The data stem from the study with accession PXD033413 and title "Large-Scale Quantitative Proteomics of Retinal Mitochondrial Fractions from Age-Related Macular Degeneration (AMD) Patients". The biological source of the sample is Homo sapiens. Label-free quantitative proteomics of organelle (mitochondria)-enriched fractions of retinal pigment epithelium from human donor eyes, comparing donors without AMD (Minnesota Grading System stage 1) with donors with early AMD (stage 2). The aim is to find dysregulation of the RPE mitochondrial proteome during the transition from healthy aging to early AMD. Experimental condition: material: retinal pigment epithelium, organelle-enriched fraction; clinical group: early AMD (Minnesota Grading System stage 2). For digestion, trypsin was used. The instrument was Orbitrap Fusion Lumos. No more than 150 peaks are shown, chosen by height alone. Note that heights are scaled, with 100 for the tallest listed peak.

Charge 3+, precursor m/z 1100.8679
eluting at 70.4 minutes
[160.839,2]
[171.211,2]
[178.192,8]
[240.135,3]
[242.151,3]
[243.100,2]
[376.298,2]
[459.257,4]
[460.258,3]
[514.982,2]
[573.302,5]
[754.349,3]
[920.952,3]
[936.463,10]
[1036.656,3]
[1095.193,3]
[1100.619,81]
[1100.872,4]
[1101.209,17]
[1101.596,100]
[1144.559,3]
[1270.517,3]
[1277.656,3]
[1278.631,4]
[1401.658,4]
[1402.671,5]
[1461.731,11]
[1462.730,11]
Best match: KEIQWESLTTSAAEGAHPSPLMPHENPASGK (prob. 0.60)
Measured neutral mass: 3299.582 Da
Peaks accounted for:
459.26 → y5
573.30 → y6
936.46 → y9
1277.66 → y12
1461.73 → y14
1401.66 → y27++
240.14 → b2-H2O
1095.19 → p-NH3+++
1100.87 → p+++
242.15 → int(IQ)
1462.73 → y14 isotope